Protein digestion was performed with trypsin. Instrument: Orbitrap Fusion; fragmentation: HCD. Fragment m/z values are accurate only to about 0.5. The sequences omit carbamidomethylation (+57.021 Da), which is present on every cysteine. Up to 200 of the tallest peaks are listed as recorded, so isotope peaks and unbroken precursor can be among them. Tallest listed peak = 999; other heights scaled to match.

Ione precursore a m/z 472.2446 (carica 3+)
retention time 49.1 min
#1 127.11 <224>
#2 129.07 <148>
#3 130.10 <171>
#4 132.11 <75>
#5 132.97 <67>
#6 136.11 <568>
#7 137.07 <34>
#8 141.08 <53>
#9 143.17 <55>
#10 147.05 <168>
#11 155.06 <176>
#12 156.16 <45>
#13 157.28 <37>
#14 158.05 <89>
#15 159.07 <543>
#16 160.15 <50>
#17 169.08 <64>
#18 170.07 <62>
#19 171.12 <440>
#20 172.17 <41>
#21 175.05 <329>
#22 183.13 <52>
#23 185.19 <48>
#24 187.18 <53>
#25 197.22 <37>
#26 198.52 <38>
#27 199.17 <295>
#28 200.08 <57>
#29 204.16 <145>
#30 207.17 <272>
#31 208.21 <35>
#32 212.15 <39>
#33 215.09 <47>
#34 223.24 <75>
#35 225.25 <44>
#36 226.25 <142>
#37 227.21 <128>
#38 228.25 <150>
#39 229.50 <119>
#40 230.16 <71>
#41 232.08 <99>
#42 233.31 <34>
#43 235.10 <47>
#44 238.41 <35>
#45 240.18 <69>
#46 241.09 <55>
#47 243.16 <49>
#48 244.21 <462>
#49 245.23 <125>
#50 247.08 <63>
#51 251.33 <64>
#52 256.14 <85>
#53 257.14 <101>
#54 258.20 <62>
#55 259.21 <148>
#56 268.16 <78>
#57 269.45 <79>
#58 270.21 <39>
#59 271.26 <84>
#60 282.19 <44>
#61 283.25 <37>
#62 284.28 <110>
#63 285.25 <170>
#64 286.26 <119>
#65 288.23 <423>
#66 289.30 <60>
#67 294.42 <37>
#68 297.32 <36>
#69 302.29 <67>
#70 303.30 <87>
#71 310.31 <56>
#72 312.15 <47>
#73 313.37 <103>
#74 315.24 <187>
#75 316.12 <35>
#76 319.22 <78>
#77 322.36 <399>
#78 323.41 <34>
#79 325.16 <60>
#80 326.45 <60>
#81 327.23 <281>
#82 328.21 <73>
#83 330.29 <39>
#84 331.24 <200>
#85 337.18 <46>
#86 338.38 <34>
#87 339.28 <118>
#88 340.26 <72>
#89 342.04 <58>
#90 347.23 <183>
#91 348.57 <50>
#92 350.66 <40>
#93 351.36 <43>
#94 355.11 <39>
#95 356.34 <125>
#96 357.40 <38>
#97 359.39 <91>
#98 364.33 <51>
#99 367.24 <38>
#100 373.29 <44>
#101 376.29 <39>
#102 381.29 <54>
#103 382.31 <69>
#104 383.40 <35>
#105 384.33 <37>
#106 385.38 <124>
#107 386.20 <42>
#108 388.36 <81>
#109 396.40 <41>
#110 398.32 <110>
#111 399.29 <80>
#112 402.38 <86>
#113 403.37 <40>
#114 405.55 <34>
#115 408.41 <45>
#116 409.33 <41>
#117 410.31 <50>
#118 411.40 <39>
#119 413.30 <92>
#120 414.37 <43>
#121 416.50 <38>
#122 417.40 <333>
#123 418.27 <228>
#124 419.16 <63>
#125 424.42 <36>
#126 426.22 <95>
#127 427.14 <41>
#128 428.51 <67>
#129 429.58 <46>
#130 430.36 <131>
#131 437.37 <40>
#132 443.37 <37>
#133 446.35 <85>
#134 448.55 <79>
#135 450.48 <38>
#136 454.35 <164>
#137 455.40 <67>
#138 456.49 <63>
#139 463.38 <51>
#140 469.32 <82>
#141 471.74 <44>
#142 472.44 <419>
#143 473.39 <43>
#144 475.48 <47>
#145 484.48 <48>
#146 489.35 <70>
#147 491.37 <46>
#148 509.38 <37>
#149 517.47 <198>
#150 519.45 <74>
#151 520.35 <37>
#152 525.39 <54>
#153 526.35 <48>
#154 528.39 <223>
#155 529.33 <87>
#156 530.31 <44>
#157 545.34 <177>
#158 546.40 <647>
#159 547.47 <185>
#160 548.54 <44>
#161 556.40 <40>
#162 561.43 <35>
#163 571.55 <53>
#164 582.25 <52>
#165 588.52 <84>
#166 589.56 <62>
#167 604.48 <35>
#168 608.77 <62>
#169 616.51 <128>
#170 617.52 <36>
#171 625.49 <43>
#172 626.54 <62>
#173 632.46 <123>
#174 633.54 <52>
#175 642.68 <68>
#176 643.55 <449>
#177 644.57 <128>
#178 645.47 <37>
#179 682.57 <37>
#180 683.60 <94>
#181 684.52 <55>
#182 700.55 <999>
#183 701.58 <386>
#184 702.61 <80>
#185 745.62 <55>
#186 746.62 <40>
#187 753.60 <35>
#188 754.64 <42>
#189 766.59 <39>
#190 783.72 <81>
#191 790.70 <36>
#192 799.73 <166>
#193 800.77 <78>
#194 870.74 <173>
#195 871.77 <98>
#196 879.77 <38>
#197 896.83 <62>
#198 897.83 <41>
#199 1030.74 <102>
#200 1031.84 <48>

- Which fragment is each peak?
  175.05 (y1); 288.23 (y2); 417.40 (y3); 546.40 (y4); 643.55 (y5); 322.36 (y5^2); 700.55 (y6); 870.74 (y8); 1030.74 (y9); 199.17 (b2); 385.38 (b3); 545.34 (b4); 616.51 (b5); 271.26 (y2-17); 171.12 (a2); 159.07 (imm(W)); 386.20 (b3 isotope); 547.47 (y4 isotope); 617.52 (b5 isotope); 644.57 (y5 isotope); 701.58 (y6 isotope); 871.77 (y8 isotope); 1031.84 (y9 isotope)

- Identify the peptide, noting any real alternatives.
  1. VVWCAVGPEELR - 99%

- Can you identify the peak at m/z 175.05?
  That's y1 at m/z 175.05, in other words the last residue (R), charge 1+.